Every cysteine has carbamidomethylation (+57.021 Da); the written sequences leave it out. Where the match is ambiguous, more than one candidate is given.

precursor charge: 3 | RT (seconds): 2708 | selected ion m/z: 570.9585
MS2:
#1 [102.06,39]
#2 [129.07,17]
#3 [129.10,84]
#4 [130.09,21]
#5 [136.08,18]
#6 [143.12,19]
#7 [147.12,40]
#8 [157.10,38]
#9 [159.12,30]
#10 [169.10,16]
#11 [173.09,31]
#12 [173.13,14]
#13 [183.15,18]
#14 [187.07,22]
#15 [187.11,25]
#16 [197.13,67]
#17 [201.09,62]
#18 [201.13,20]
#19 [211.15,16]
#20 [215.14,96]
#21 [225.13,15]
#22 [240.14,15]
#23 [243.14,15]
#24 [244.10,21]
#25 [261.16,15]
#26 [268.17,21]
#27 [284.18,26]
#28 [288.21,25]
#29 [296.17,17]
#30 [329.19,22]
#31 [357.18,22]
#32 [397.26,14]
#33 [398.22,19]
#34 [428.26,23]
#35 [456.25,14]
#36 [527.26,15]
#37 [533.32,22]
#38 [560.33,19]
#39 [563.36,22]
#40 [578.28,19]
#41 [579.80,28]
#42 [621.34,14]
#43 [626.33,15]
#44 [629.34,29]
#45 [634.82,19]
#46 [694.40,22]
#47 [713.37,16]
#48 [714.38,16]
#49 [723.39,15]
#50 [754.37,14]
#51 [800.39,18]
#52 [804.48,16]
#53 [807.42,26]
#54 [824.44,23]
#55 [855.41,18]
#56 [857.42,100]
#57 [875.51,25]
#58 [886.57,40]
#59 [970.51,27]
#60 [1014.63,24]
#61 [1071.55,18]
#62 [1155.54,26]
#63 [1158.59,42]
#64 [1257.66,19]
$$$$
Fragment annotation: y1+ (147.12) | y2+ (284.18) | y3+ (397.26) | y4+ (560.33) | y5+ (723.39) | y6+ (824.44) | y9+ (1155.54) | y9++ (578.28) | y10++ (634.82) | b2+ (243.14) | y1-H2O+ (129.10) | y1-NH3+ (130.09) | y6-NH3+ (807.42) | b2-H2O+ (225.13) | b3-H2O+ (296.17) | a1+ (102.06) | a2+ (215.14) | imm Y (136.08)
Interpretation: EIAELSDETYYLHK (0.90)
Chemical formula: C77H115N17O27; Theoretical neutral mass: 1709.8148 Da; Error: +22.7 ppm; Backbone bonds with an ion: 9 of 13; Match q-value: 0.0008; Precursor neutral mass: 1709.854 Da; Order not fixed by the main ion series: E1-I2, A3-E4, S6-E8
Likely co-fragmented peptide: VGEGIVSTIGSSVEHNK (3+), giving b2+ (157.10) | y2+ (261.16) | y3+ (398.22) | b5+ (456.25) | y6+ (713.37) | y8+ (857.42) | y9+ (970.51) | y10+ (1071.55) | y11+ (1158.59) | y12+ (1257.66)

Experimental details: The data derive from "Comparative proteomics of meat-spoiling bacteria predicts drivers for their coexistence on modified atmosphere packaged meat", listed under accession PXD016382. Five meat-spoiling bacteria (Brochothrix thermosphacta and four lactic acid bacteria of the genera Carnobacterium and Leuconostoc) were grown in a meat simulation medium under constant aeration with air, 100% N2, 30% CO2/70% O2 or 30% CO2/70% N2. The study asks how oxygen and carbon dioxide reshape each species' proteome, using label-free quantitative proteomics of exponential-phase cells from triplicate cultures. Experimental condition: material: bacterial cells; medium: meat simulation medium; time: exponential growth phase. The proteins were cleaved with trypsin. For these measurements the instrument was Q Exactive HF-X and fragmentation was done by HCD.